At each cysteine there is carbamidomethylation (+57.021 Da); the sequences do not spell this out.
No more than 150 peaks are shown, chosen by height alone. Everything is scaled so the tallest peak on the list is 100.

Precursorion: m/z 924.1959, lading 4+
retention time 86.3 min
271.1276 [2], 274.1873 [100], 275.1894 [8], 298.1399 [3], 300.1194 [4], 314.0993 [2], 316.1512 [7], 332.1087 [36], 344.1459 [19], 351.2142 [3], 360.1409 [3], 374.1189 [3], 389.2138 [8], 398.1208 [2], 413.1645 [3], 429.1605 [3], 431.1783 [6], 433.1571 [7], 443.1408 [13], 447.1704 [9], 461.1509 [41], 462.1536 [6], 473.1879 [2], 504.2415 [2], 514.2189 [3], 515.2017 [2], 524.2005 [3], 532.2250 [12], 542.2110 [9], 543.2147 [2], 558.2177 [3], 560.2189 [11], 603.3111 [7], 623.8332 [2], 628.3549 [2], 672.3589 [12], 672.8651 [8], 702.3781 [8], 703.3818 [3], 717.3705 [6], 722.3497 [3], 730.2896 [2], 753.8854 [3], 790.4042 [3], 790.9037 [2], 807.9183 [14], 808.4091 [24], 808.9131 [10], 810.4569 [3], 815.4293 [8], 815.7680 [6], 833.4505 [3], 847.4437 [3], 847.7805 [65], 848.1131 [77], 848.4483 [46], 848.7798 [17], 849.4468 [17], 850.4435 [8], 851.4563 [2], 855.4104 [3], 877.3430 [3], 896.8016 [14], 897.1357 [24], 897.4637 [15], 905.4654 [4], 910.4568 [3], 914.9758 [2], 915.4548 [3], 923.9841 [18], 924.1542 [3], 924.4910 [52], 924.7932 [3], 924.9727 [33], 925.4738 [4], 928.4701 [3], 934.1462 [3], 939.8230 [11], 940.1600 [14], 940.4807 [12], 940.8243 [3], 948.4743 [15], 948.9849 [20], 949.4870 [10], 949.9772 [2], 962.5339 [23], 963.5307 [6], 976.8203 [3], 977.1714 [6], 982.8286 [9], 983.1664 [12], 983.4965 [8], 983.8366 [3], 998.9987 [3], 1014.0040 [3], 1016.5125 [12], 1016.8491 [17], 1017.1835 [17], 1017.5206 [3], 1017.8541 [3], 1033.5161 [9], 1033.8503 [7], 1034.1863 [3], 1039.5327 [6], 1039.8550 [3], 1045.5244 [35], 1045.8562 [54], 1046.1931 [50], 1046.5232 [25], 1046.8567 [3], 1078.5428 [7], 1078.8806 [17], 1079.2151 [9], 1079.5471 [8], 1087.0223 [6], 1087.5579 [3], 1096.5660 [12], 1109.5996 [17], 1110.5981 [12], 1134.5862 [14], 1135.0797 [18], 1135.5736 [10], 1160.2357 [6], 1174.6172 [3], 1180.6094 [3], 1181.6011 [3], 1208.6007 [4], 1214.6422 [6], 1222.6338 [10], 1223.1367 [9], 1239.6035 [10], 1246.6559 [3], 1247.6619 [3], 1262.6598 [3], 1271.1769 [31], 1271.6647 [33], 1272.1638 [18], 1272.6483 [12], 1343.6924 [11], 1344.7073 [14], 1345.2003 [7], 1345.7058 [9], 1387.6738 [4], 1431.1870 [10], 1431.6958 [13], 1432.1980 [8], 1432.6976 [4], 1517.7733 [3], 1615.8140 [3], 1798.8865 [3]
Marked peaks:
274.1873: y2 +VR
389.2138: y3 +D
504.2415: y4 +D
603.3111: y5 +V
702.3781: y6 +V
962.5339: y8 +LF
1109.5996: y9 +F
1246.6559: y10 +H
623.8332: y10²⁺
672.3589: y11²⁺ +P
1517.7733: y13 +SS
807.9183: y14²⁺ +P
1222.6338: y22²⁺
815.4293: y22³⁺
1271.1769: y23²⁺ +P
847.7805: y23³⁺
1344.7073: y24²⁺ +F
896.8016: y24³⁺
939.8230: y25³⁺ +E
982.8286: y26³⁺ +E
1016.5125: y27³⁺ +T
1045.5244: y28³⁺ +S
1078.5428: y29³⁺ +V
332.1087: b3 +SED
461.1509: b4 +E
560.2189: b5 +V
877.3430: b8 +STE
1087.5579: y20-NH3²⁺
1262.6598: y23-NH3²⁺
314.0993: b3-H2O
443.1408: b4-H2O
542.2110: b5-H2O
730.2896: b7-H2O
433.1571: a4
532.2250: a5
298.1399: EVS-H2O internal
316.1512: EVS internal
344.1459: DEV internal
351.2142: PPR internal
360.1409: TEE internal
374.1189: EDE internal
431.1783: DEVS internal
447.1704: STEE internal
473.1879: EDEV internal
275.1894: y2+i
462.1536: b4+i
543.2147: b5-H2O+i
672.8651: y11²⁺+i
703.3818: y6+i
815.7680: y22³⁺+i
848.1131: y23³⁺+i
848.4483: y23³⁺+2i
848.7798: y23³⁺+3i
897.1357: y24³⁺+i
897.4637: y24³⁺+2i
940.1600: y25³⁺+i
963.5307: y8+i
983.1664: y26³⁺+i
983.4965: y26³⁺+2i
983.8366: y26³⁺+3i
1016.8491: y27³⁺+i
1017.1835: y27³⁺+2i
1017.5206: y27³⁺+3i
1045.8562: y28³⁺+i
1046.1931: y28³⁺+2i
1046.5232: y28³⁺+3i
1078.8806: y29³⁺+i
1079.2151: y29³⁺+2i
1079.5471: y29³⁺+3i
1110.5981: y9+i
1223.1367: y22²⁺+i
1247.6619: y10+i
1345.2003: y24²⁺+i
1345.7058: y24²⁺+2i
Likeliest peptide: SEDEVSTEEFPPRPPTPPSPSSPHFLFVVDDVR
Assignment confidence: very high, 99%
Lower-ranked matches: none close
Mods: none; Elemental formula: C166H245N41O55; Mass error: -2.4 ppm; Explained intensity: 66%; Backbone bonds with an ion: 20 of 32; Protein: Serine/threonine protein kinase (MXAN_1892, Q1DB36); Taxon: Myxococcus xanthus; Precursor neutral mass: 3692.754 Da; Order not shown by the fragments: S1-D3, P12-S19, L26-F27, V32-R33

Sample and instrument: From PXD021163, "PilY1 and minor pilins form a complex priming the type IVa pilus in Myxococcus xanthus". Species of origin: Myxococcus xanthus DK 1622. Recorded for this sample: strain: DK1622 derivative. The digesting enzyme was trypsin. The spectra were recorded on Q Exactive.